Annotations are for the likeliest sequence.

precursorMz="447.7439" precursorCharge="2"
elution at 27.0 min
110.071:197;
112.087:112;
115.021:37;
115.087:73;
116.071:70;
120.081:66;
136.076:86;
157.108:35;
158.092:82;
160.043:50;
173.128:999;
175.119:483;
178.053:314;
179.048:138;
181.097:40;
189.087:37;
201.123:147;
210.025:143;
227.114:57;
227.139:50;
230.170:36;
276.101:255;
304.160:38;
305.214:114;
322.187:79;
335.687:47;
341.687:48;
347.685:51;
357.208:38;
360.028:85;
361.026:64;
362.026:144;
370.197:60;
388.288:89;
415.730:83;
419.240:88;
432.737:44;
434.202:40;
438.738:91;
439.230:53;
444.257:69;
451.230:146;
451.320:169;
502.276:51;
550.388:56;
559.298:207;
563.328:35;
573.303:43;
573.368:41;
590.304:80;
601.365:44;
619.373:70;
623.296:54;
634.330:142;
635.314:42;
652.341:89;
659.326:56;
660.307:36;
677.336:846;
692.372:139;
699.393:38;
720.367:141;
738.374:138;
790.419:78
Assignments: {"175.119": "y1", "304.160": "y2", "451.230": "y3", "347.685": "y5++", "201.123": "b2", "444.257": "b4", "720.367": "b6", "157.108": "y1-H2O", "158.092": "y1-NH3", "434.202": "y3-NH3", "590.304": "y4-NH3", "677.336": "y5-NH3", "790.419": "y6-NH3", "173.128": "a2", "692.372": "a6", "438.738": "p-H2O++", "439.230": "p-NH3++", "112.087": "imm R-NH3", "120.081": "imm F"}
Assignment: SLSRFER, strong
Modified residues: none
Calculated monoisotopic mass: 893.4719 Da
Backbone bonds with an ion: 4 of 6
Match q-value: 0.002
Taxon: Mus musculus
Precursor neutral mass: 893.473 Da
Order not shown by the fragments: S1-L2, S3-R4

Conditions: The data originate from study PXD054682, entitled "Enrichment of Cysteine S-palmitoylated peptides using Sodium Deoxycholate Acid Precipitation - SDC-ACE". Organisms in this study: Acyrthosiphon pisum and Mus musculus. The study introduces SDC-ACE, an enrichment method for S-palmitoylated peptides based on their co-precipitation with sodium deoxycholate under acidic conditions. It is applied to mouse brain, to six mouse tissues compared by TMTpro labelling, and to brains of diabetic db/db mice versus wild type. The sample: material: tissue membrane protein fraction (pooled TMT mix of six tissues); tmt channels: kidney, heart, brain, liver, brown adipose tissue, white adipose tissue (2 replicates each), tissue mixture; extract: SDC-ACE enriched de-palmitoylated peptides; method: TMTpro labelling, high pH RP fractionation, Orbitrap Exploris 480, HCD; fraction: high pH fraction 04. Proteolysis was carried out with trypsin. Peptides were fragmented with HCD.